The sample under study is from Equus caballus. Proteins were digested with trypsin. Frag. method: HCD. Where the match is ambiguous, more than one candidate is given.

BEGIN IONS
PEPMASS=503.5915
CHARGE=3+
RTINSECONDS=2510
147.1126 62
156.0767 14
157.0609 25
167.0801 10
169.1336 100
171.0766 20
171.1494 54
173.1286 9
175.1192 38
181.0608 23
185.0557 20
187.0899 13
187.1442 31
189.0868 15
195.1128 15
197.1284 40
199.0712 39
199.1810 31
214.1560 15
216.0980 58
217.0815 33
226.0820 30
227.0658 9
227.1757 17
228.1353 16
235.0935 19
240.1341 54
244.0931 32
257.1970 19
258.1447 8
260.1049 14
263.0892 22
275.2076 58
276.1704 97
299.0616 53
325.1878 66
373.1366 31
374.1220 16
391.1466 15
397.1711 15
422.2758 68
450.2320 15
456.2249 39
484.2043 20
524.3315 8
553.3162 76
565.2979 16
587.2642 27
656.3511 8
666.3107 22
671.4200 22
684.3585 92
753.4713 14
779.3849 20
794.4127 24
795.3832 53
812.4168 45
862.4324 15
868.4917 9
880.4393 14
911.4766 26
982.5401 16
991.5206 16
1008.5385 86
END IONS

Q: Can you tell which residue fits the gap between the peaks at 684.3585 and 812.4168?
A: For a gap of 128.0583, the match is glutamine (Q), with residue mass 128.0586.

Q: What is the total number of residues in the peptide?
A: The peptide has 12 residues.

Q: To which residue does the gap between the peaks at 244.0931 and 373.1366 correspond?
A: Gap: 129.0435 | Match: glutamate (E) | Residue mass: 129.0426

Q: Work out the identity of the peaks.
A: 147.1126 is y(1), 275.2076 is y(2), 422.2758 is y(3), 553.3162 is y(4), 684.3585 is y(5), 812.4168 is y(6), 911.4766 is y(7), 1008.5385 is y(8), 244.0931 is b(2), 373.1366 is b(3), 257.1970 is y(2)-H2O, 795.3832 is y(6)-NH3, 226.0820 is b(2)-H2O, 227.0658 is b(2)-NH3, 484.2043 is b(4)-NH3, 216.0980 is a(2), 325.1878 is int PVQ, 391.1466 is int QMM, 456.2249 is int PVQM, 587.2642 is int PVQMM

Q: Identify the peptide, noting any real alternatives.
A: NEEKPVQMMFKK (secure)

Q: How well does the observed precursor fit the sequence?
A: Using the theoretical m/z of 503.5915, one obtains an error of 0.0 ppm.

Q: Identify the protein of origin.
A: Serpin B6 (SERPINB6, A0A9L0SEM8), residues 301 to 312.

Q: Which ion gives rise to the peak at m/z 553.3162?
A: At m/z 553.3162: y(4), corresponding to the last 4 residues (MFKK), charge 1+.